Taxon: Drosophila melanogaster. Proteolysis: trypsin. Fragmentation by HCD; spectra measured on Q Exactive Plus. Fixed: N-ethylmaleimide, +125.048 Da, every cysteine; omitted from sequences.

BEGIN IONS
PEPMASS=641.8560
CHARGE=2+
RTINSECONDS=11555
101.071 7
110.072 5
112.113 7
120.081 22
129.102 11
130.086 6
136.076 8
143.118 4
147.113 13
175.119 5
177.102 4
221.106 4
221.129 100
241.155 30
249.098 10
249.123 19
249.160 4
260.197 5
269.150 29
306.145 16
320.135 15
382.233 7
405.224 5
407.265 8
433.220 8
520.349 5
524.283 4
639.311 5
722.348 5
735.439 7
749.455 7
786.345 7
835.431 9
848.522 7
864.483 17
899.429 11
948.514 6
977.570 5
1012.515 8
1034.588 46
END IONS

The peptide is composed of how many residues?
Residues: 11.

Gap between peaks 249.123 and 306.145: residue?
With a residue mass of 57.021, glycine (G) matches the gap of 57.022.

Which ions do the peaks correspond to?
147.11 (y1), 260.20 (y2), 407.27 (y3), 520.35 (y4), 749.46 (y6), 864.48 (y7), 977.57 (y8), 1034.59 (y9), 249.12 (b2), 306.15 (b3), 129.10 (y1-H2O), 130.09 (y1-NH3), 221.13 (a2), 101.07 (immonium Q), 120.08 (immonium F)

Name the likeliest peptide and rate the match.
TFGLDTQLFLK (0.99)

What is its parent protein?
Nuclear pore complex protein Nup88 (mbo, Q9GYU8), residues 125 to 135.